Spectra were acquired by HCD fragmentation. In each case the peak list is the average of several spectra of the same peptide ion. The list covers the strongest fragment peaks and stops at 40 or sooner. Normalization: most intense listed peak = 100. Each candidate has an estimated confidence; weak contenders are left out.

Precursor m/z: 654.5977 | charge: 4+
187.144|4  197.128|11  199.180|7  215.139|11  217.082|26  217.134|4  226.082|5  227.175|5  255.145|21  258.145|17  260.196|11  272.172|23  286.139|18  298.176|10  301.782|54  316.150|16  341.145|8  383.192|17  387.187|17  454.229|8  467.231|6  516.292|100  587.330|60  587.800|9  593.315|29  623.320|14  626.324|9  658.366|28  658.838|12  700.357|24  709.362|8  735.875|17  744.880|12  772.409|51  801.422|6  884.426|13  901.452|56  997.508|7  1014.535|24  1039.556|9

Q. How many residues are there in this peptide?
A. Residues: 25.

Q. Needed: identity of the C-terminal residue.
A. Arginine (R).

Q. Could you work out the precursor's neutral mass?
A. Computed: 2614.362 Da. Method: (m/z − 1.00728) × 4.

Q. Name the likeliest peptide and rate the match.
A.
1. IRGEHPNEIAGAATALLENAAPFPR (99%)

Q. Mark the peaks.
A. 272.172 y2; 516.292 y4; 587.330 y5; 658.366 y6; 772.409 y7; 901.452 y8; 1014.535 y9; 626.324 y24 4+; 593.315 b5; 467.231 b8 2+; 587.800 b11 2+; 623.320 b12 2+; 658.838 b13 2+; 709.362 b14 2+; 744.880 b15 2+; 801.422 b16 2+; 255.145 y2-NH3; 884.426 y8-NH3; 997.508 y9-NH3; 700.357 b14-H2O 2+; 735.875 b15-H2O 2+; 199.180 int LL-CO; 227.175 int LL; 341.145 int PNE; 454.229 int PNEI